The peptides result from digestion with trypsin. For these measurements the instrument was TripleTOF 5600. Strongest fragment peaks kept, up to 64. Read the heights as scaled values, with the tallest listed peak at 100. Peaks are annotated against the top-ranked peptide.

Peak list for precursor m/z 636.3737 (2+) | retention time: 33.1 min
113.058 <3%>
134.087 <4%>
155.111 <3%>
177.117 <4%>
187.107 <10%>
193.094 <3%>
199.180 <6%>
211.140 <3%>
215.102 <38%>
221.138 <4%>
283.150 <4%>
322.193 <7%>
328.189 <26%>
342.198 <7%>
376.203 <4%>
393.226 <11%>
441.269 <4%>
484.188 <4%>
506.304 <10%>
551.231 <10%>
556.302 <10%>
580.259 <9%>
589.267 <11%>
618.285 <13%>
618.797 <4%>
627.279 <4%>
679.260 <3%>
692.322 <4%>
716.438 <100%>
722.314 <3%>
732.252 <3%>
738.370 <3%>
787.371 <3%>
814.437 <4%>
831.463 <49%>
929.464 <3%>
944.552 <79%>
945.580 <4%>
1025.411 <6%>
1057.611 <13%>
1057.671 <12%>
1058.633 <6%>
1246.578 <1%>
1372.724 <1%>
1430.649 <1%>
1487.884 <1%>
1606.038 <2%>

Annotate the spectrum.
y2+ +FR = 322.193; y3+ +A = 393.226; y4+ +L = 506.304; y6+ +PL = 716.438; y7+ +D = 831.463; y8+ +L = 944.552; b2+ +DV = 215.102; b3+ +I = 328.189; b4+ +L = 441.269; b5+ +D = 556.302; y3-NH3+ = 376.203; y7-NH3+ = 814.437; a2+ = 187.107

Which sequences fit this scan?
DVILDPLLAFR
Estimated confidence: 99%
Lower-ranked matches: none close

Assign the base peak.
Ion y6+ is the peak at m/z 716.438: the last 6 residues (PLLAFR), charge 1+.

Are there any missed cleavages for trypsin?
Zero missed sites.